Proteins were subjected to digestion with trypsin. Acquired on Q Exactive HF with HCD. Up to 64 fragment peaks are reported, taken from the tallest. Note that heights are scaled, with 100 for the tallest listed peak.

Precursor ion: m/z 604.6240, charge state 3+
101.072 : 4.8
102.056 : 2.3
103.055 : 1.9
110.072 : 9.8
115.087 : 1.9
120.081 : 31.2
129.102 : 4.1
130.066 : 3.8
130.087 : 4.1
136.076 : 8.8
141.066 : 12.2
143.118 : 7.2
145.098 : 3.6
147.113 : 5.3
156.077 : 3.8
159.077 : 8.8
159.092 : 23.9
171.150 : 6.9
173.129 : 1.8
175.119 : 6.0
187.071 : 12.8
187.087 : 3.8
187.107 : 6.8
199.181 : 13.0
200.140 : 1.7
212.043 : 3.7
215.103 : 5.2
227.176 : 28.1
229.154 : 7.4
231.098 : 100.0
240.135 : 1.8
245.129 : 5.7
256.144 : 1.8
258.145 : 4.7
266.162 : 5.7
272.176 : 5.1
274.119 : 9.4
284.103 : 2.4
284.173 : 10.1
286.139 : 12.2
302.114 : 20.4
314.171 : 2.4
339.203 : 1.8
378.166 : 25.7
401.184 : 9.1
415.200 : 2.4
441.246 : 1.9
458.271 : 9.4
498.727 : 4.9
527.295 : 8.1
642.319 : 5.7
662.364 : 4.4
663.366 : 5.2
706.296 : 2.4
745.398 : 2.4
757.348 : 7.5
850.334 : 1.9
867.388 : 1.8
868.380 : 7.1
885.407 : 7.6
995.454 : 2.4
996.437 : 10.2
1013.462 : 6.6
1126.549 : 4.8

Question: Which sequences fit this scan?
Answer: ADVVDWIQQDDGSVHK
Match probability: 99%

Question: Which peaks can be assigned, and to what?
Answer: 101.072 [imm(Q)]; 110.072 [imm(H)]; 129.102 [y1-H2O]; 130.087 [y1-NH3]; 147.113 [y1]; 159.077 [a2]; 159.092 [imm(W)]; 187.071 [b2]; 258.145 [a3]; 266.162 [y2-H2O]; 284.173 [y2]; 286.139 [b3]; 314.171 [int. DVV]; 401.184 [int. VDW]; 415.200 [int. DWI]; 498.727 [y9-NH3^2]; 527.295 [y5]; 642.319 [y6]; 757.348 [y7]; 867.388 [y8-H2O]; 868.380 [y8-NH3]; 885.407 [y8]; 995.454 [y9-H2O]; 996.437 [y9-NH3]; 1013.462 [y9]; 1126.549 [y10]

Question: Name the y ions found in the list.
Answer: y1, y2, y5, y6, y7, y8, y9 and y10.

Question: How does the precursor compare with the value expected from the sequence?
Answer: Referenced to the computed m/z of 604.6235, the error is +0.9 ppm.